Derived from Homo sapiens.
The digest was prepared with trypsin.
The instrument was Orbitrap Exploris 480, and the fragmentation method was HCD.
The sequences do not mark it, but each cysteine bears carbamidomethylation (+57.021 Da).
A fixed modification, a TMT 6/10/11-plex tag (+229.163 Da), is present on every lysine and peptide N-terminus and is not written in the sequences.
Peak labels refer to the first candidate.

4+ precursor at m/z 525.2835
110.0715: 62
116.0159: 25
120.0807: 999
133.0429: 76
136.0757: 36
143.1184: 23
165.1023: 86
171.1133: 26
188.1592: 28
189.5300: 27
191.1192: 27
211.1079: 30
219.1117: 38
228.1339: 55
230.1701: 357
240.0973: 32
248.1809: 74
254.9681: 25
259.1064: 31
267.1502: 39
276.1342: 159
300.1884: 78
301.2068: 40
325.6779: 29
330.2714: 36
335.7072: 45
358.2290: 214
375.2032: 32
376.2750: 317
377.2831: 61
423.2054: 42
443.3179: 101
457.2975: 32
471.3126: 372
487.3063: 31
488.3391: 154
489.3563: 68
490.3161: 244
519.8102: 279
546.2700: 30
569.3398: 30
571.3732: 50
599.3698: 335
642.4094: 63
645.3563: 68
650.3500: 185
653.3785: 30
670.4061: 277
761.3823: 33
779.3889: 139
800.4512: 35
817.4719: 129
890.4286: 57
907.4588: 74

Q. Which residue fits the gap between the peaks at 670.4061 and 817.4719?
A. The gap is 147.0658, which matches phenylalanine (F), residue mass 147.0684.

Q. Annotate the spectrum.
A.
imm F	120.08
imm C(cam)	133.04
GL-CO internal	143.12
GL internal	171.11
AF-CO internal	191.12
AF internal	219.11
QV internal	228.13
whole tag	230.17
FQ internal	276.13
b1	301.21
y3²⁺	325.68
b2	358.23
FQV internal	375.20
y1	376.28
FFQ internal	423.21
a3	443.32
b3	471.31
y2	490.32
a4	571.37
b4	599.37
a5	642.41
y3	650.35
b5-NH3	653.38
b5	670.41
y4-H2O	761.38
y4	779.39
b6-NH3	800.45
b6	817.47
y5-NH3	890.43
y5	907.46

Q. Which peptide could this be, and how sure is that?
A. AGLQAFFQVQECNK
Estimated confidence: 99%
Not ruled out: none

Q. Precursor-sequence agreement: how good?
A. Referenced to the computed m/z of 525.2843, the error is -1.6 ppm.

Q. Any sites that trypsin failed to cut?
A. Missed cleavages: none.

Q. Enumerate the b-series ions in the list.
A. b1, b2, b3, b4, b5 and b6.